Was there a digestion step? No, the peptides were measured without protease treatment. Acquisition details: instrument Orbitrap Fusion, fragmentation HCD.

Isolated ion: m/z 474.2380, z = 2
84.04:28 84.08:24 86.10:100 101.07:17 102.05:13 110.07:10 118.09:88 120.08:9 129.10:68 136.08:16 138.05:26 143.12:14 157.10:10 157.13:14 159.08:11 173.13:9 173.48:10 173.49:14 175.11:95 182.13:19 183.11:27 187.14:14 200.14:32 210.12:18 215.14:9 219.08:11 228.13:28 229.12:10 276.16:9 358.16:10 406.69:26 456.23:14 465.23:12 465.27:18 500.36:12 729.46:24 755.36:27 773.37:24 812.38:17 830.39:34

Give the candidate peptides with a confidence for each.
QVIEDSTGV
Confidence: very high, 99%

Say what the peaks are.
E-H2O immonium: 84.04
L/I immonium: 86.10
a1: 101.07
E immonium: 102.05
y1: 118.09
y2-H2O: 157.10
int. TG: 159.08
y2: 175.11
a2: 200.14
b2-H2O: 210.12
b2: 228.13
y3: 276.16
int. IED: 358.16
precursor-H2O++: 465.23
b7-H2O: 755.36
b7: 773.37
b8-H2O: 812.38
b8: 830.39